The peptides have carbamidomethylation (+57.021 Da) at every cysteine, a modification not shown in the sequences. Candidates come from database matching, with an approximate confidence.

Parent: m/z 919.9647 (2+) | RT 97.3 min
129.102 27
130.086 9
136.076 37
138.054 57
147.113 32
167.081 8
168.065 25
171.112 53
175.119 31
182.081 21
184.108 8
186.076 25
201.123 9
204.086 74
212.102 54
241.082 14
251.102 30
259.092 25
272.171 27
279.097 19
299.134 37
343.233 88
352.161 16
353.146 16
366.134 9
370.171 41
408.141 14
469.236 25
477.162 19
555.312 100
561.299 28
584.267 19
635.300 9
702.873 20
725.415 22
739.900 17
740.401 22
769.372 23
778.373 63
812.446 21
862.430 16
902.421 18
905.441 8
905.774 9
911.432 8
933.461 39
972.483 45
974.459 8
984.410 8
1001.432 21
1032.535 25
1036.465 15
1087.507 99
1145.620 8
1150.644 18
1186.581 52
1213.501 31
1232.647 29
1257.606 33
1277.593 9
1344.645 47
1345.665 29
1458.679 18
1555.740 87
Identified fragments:
ion	m/z
y1	147.11
y3	343.23
y5	555.31
y7	725.42
y8	812.45
y9	972.48
y10	1087.51
y11	1186.58
y12	1257.61
y13	1344.65
y14	1458.68
y15	1555.74
y15++	778.37
b2	171.11
y1-H2O	129.10
y1-NH3	130.09
y15-H2O++	769.37
internal PN-CO	184.11
internal PN	212.10
internal PNS	299.13
internal PNSA	370.17
internal PNSAV	469.24
internal PNSAVD	584.27
Top hit: VAIPNSAVDCSGLPDPVK, fairly high, 90%
Mods: only the fixed ones
Calculated monoisotopic mass: 1837.9244 Da
Error: -5.2 ppm
Intensity explained: 54%
Backbone bonds with an ion: 13 of 17
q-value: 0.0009
Protein match: Endosome/lysosome-associated apoptosis and autophagy regulator family member 2 (Elapor2, Q3UZV7)
Location: 81-98
Organism: Mus musculus
Measured neutral mass: 1837.915 Da

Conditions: The sample under study is from Mus musculus. Experimental condition: material: whole brain; genotype: wild type (Grb2 fl/fl control). The peptides result from digestion with trypsin. Mass spectrometer Q Exactive Plus, fragmentation HCD.